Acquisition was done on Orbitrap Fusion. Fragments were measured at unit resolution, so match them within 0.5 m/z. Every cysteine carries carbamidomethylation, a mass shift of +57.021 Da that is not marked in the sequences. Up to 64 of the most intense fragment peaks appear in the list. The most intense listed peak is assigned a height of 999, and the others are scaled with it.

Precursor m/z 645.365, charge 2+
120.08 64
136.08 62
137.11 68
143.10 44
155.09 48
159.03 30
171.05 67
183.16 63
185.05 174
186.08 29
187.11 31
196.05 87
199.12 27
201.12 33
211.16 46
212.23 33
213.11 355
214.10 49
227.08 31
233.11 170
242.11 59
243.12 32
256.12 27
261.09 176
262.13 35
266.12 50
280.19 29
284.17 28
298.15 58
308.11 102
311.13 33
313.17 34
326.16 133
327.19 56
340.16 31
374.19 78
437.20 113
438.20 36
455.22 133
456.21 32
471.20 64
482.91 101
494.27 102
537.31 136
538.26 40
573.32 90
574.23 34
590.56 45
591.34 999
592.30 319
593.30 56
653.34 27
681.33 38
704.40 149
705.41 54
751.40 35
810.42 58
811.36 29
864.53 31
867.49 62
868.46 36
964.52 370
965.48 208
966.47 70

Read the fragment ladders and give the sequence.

The precursor ion at m/z 645.365 carries charge 2+, so its neutral mass is 1288.715 Da.

Beginning at water plus a proton (19.018), read the y ions from the C-terminus:
y(n) 155.09: +136.07 = unidentified residues
y(n) 284.17: +129.08 = E
y(n) 494.27: +210.10 = a gap (could be L/I + P, in either order)
y(n) 591.34: +97.07 = P
y(n) 704.40: +113.06 = L/I
y(n) 867.49: +163.09 = Y
y(n) 964.52: +97.03 = P
MH+ - last y ion: 325.20 = unidentified residues

b-ion ladder, read starting at the N-terminus, from a single proton (1.007):
b2 213.11: +212.10 = a gap (could be D + P, or L/I + V, in either order)
b3 326.16: +113.05 = L/I

Partial sequence: [212.10 Da]LPYLP[210.10 Da]E[136.07 Da]. Any L could be I.

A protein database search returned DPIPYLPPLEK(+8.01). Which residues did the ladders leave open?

The gap of 212.10 is DP, calculated 212.080.
The gap of 210.10 is PL, calculated 210.137.
The gap of 136.07 is K(+8.01), calculated 136.109.
Whole peptide: calculated 1288.716 Da, measured 1288.715.

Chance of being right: 99%
Peaks accounted for: imm. Y at 136.08, y1-H2O at 137.11, y1 at 155.09, a2 at 185.05, b2-NH3 at 196.05, b2 at 213.11, y2-H2O at 266.12, y2 at 284.17, a3 at 298.15, b3-H2O at 308.11, b3 at 326.16, y8²⁺ at 482.91, y4 at 494.27, y5-H2O at 573.32, y5 at 591.34, y5 13C at 592.30, b6-H2O at 681.33, y6 at 704.40, y6 13C at 705.41, y7 at 867.49, y7 13C at 868.46, y8 at 964.52, y8 13C at 965.48